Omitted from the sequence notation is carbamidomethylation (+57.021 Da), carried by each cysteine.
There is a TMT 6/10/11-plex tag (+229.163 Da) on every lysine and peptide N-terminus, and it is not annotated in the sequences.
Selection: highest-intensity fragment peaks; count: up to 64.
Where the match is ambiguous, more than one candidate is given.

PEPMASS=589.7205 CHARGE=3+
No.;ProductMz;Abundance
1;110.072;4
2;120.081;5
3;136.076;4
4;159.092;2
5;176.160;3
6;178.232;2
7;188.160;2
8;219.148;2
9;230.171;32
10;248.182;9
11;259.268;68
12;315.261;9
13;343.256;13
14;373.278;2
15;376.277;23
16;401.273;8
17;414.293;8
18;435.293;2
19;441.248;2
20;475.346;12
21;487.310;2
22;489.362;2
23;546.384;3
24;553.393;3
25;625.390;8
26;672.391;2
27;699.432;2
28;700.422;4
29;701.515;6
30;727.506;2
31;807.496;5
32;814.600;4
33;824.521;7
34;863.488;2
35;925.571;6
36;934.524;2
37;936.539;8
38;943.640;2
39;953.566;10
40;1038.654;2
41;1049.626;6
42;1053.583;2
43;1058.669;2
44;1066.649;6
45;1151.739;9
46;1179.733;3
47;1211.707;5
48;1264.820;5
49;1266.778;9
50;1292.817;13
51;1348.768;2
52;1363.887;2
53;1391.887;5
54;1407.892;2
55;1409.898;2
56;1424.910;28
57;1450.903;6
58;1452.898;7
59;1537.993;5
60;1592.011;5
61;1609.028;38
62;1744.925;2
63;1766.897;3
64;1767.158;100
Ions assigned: y1 +K 376.277, y2 +V 475.346, y4 +LL 701.515, y5 +L 814.600, y6 +E 943.640, y7 +D 1058.669, y10 +PIR 1424.910, b1 +I 343.256, b3 +PI 553.393, b5 +RD 824.521, b6 +E 953.566, b7 +L 1066.649, b8 +L 1179.733, b9 +L 1292.817, b10 +V 1391.887, y10-NH3 1407.892, b5-NH3 807.496, b6-NH3 936.539, b7-NH3 1049.626, a1 315.261, a6 925.571, a7 1038.654, a8 1151.739, a9 1264.820, a10 1363.887, parent 1767.158, tag ion 230.171
Best match: IPIRDELLLVK
Assignment confidence: almost certain, 99%
Mods: only the fixed ones
Calculated monoisotopic mass: 1766.1435 Da
Mass error: -2.2 ppm
Bonds covered: 9 of 10
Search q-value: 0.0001
Source protein: Uncharacterized protein YxbD (yxbD, P46328)
Taxon: Bacillus subtilis

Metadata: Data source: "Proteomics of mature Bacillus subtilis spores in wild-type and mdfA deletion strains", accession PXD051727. Source species: Bacillus subtilis PY79. Proteolysis: trypsin. What were the spectra measured on? Orbitrap Fusion.